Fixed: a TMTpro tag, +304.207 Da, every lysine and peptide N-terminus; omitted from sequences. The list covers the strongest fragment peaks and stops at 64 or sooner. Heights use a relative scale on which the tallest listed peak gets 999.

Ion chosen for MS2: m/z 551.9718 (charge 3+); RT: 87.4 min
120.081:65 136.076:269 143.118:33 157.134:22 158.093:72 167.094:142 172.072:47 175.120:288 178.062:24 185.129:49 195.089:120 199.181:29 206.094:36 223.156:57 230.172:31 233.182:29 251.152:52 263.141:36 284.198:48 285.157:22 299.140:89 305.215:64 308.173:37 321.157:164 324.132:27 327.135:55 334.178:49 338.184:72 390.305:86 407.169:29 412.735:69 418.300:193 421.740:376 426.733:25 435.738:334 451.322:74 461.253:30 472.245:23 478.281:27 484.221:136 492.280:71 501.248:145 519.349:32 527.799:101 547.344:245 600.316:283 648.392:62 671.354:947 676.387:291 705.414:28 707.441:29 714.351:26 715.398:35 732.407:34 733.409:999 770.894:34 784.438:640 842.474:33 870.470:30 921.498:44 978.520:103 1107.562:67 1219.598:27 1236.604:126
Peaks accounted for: y1 +R = 175.120, y2 +Y = 338.184, y3 +Y = 501.248, y4 +V = 600.316, y5 +A = 671.354, y6 +L = 784.438, y7 +H = 921.498, y7(2+) = 461.253, y8 +G = 978.520, y9 +E = 1107.562, y10 +E = 1236.604, b1 +I = 418.300, b2 +E = 547.344, b3 +E = 676.387, b4 +G = 733.409, b5 +H = 870.470, b5(2+) = 435.738, b6(2+) +L = 492.280, b7(2+) +A = 527.799, y1-NH3 = 158.093, y2-NH3 = 321.157, y3-NH3 = 484.221, b4-H2O = 715.398, b5-H2O(2+) = 426.733, a1 = 390.305, a2 = 519.349, a3 = 648.392, a4 = 705.414, a5 = 842.474, int. LA-CO = 157.134, int. GH-CO = 167.094, int. LA = 185.129, int. GH = 195.089, int. HL-CO = 223.156, int. HL = 251.152, int. VY = 263.141, int. LAV = 284.198, int. YY-CO = 299.140, int. GHL = 308.173, int. EGH = 324.132, int. YY = 327.135, int. AVY = 334.178, imm. Y = 136.076, whole tag = 305.215
Rank 1: IEEGHLAVYYR (prob. 99%)
Modifications: only the fixed ones | Intensity explained: 86% | Protein's organism: Mus musculus | Order not shown by the fragments: none

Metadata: The specimen is from Mus musculus. Conditions of this sample: run type: fraction series; material: hippocampus; fraction: 40. Digested with trypsin. Fragmentation was carried out by HCD, with Orbitrap Exploris 480 as the instrument.